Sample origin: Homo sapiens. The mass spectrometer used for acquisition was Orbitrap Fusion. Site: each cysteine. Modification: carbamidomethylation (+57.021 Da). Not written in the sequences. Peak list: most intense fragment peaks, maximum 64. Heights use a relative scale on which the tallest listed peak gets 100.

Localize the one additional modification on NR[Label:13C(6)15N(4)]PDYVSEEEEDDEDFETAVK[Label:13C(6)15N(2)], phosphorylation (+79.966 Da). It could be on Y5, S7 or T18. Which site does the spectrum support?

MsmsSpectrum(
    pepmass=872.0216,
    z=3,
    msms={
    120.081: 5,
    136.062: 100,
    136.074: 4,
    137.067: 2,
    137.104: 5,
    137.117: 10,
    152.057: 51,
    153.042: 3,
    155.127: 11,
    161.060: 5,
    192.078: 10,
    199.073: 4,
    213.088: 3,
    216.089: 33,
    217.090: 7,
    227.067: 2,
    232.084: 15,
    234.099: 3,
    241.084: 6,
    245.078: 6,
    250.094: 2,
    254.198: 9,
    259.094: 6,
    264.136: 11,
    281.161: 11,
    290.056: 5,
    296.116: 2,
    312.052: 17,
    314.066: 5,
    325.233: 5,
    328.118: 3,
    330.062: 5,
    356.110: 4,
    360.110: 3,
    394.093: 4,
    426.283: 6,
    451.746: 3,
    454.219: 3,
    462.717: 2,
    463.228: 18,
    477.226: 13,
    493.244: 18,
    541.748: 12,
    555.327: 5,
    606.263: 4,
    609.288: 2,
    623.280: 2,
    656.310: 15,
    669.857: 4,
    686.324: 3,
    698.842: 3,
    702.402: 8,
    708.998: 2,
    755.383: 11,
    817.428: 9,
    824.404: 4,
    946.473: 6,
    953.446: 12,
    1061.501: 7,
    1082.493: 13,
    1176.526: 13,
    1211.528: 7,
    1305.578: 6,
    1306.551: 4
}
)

The signal assigned to b5 at 656.310 and b6 at 755.383 is compatible with S7 and not with Y5. S7, not T18, is consistent with y6 at 702.402, y7 at 817.428 and y10 at 1176.526. The modification is on S7: NR[Label:13C(6)15N(4)]PDYVS[Phospho]EEEEDDEDFETAVK[Label:13C(6)15N(2)].

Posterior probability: 99%
Peaks accounted for: 120.081 -> immonium F, 136.074 -> immonium Y, 137.117 -> y1-H2O, 155.127 -> y1, 254.198 -> y2, 264.136 -> b2-NH3, 281.161 -> b2, 325.233 -> y3, 360.110 -> int(EDD), 426.283 -> y4, 477.226 -> b8-H3PO4++, 493.244 -> b4, 541.748 -> b9-H3PO4++, 555.327 -> y5, 606.263 -> b10-H3PO4++, 656.310 -> b5, 702.402 -> y6, 755.383 -> b6, 817.428 -> y7, 824.404 -> b7-H3PO4, 946.473 -> y8, 953.446 -> b8-H3PO4, 1061.501 -> y9, 1082.493 -> b9-H3PO4, 1176.526 -> y10, 1211.528 -> b10-H3PO4, 1305.578 -> y11